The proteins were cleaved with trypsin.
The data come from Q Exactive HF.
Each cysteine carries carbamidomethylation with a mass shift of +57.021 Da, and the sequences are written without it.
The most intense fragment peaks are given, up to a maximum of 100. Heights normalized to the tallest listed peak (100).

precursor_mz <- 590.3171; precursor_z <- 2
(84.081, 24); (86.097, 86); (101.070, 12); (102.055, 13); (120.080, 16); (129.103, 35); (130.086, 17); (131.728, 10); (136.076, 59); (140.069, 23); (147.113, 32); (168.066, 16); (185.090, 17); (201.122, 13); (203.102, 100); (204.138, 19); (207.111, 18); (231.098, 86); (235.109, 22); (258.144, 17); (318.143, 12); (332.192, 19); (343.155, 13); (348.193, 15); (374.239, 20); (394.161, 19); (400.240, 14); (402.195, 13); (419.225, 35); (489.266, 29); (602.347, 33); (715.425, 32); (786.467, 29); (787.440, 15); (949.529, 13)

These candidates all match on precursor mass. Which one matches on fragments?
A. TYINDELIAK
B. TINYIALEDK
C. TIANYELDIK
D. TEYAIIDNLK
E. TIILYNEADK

TEYAIIDNLK, listed as D.

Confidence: 99%
Fragment matches: 147.113 [y1], 374.239 [y3], 489.266 [y4], 602.347 [y5], 715.425 [y6], 786.467 [y7], 949.529 [y8], 231.098 [b2], 394.161 [b3], 129.103 [y1-18], 130.086 [y1-17], 203.102 [a2], 207.111 [int(YA-28)], 235.109 [int(YA)], 348.193 [int(YAI)], 84.081 [Imm-K-17], 86.097 [Imm-L/I], 102.055 [Imm-E], 136.076 [Imm-Y]